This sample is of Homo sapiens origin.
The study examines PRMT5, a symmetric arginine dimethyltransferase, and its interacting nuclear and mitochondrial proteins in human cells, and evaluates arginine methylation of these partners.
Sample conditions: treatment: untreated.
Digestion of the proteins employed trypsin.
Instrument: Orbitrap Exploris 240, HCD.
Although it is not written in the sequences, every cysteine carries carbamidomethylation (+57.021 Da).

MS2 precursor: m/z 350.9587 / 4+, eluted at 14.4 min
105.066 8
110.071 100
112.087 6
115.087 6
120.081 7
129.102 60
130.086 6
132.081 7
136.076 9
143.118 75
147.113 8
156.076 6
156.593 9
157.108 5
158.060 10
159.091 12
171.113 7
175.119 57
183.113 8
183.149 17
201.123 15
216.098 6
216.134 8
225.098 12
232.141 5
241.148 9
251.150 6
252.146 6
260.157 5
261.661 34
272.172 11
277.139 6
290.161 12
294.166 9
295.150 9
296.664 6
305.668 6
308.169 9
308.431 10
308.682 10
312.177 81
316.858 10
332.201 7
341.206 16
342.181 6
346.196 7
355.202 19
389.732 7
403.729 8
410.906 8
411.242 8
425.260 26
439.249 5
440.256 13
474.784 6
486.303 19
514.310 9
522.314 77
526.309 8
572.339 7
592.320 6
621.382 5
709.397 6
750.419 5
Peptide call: GLHSKKEVPIHR
Reliability: 99%
Theoretical neutral mass: 1399.8048 Da
Protein match: Staphylococcal nuclease domain-containing protein 1 (SND1, Q7KZF4)
Species: Homo sapiens
Residues whose order the peaks leave open: G1-L2, S4-K6
Ions assigned: 110.071 immonium H, 112.087 immonium R-NH3, 143.118 a2+, 156.593 y2++, 157.108 y1-H2O+, 171.113 b2+, 175.119 y1+, 216.134 SK internal, 225.098 HS internal, 251.150 LH internal, 261.661 y4++, 290.161 b3-H2O+, 294.166 y2-H2O+, 295.150 y2-NH3+, 308.169 b3+, 308.431 y10++++, 308.682 y10++++ iso1, 312.177 y2+, 410.906 y10+++, 411.242 y10+++ iso1, 425.260 y3+, 440.256 b8++, 522.314 y4+, 621.382 y5+, 750.419 y6+